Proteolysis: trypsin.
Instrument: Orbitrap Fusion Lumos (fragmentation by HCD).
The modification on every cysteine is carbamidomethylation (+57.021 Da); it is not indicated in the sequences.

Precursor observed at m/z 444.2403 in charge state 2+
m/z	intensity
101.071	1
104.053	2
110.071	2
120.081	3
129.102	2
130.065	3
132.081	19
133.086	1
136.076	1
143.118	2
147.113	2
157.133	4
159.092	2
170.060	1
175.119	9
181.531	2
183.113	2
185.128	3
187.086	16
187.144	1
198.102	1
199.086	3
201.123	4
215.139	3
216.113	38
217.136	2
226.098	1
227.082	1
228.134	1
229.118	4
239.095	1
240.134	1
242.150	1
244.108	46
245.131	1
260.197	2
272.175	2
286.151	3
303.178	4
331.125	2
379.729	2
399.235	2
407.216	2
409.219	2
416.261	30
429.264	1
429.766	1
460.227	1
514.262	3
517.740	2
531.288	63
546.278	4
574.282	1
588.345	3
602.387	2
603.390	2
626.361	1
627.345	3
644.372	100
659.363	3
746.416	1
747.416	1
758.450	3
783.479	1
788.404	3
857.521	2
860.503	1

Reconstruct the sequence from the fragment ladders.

Precursor m/z 444.2403, charge 2+, neutral mass 886.466 Da.

y series, read from the C-terminus, starting from water plus a proton (19.018):
y1 175.119: +156.101 = R
y2 303.178: +128.059 = Q
y3 416.261: +113.083 = L/I
y4 531.288: +115.027 = D
y5 644.372: +113.084 = L/I
Going from the last y ion to the whole peptide (MH+): 243.10 = tentatively D + Q, or E + N, or G + W, order unknown

Result: {243.10}LDLQR, incomplete where a mass is shown. Mass does not tell L from I, so L stands for either.

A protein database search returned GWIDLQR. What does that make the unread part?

The gap of 243.10 is GW, calculated 243.101.
Peptide mass: 886.466 Da (calculated).

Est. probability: 99%
Identified fragments:
101.071: immonium Q
159.092: immonium W
175.119: y1
201.123: int(ID-CO)
216.113: a2
226.098: b2-H2O
229.118: int(ID)
242.150: int(LQ)
244.108: b2
286.151: y2-NH3
303.178: y2
399.235: y3-NH3
407.216: y6-NH3++
416.261: y3
514.262: y4-NH3
531.288: y4
626.361: y5-H2O
627.345: y5-NH3
644.372: y5